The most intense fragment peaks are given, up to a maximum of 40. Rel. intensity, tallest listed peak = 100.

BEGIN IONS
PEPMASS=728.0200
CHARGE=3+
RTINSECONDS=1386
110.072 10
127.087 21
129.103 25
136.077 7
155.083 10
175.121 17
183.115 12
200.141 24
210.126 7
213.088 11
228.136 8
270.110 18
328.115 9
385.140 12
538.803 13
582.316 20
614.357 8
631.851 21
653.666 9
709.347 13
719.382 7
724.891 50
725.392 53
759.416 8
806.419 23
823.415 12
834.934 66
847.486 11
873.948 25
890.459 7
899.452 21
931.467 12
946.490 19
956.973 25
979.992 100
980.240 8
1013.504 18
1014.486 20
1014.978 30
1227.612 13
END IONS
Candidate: GPDDEGYWVSPHVAFGHRR - almost certain
Modifications: none
Elemental formula: C98H136N30O28
Calculated monoisotopic mass: 2181.0140 Da
Precursor mass error: +11.1 ppm
Explained intensity: 54%
Cleavages seen: 10 of 18
Taxon: Acididesulfobacillus acetoxydans
Stretches of unproven order: G1-P2, P11-R18
Identified fragments:
| m/z | ion |
|---|---|
| 110.072 | imm(H) |
| 127.087 | a2 |
| 136.077 | imm(Y) |
| 155.083 | b2 |
| 175.121 | y1 |
| 213.088 | int PD |
| 270.110 | b3 |
| 328.115 | int PDD |
| 385.140 | b4 |
| 538.803 | y9^2+ |
| 582.316 | y10^2+ |
| 631.851 | y11^2+ |
| 724.891 | y12^2+ |
| 725.392 | y12^2+ 13C |
| 806.419 | y13^2+ |
| 834.934 | y14^2+ |
| 890.459 | y15-18^2+ |
| 899.452 | y15^2+ |
| 956.973 | y16^2+ |
| 1014.486 | y17^2+ |

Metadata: This one is from Acididesulfobacillus acetoxydans. Recorded for this sample: strain: DSM 29876; material: cells; medium: anoxic basal medium with glycerol and yeast extract; time: mid-exponential phase; treatment: nitrate as electron acceptor (20 mM nitrate). The digestion used trypsin. Peptides were fragmented with HCD and the spectra were recorded on Orbitrap Exploris 480.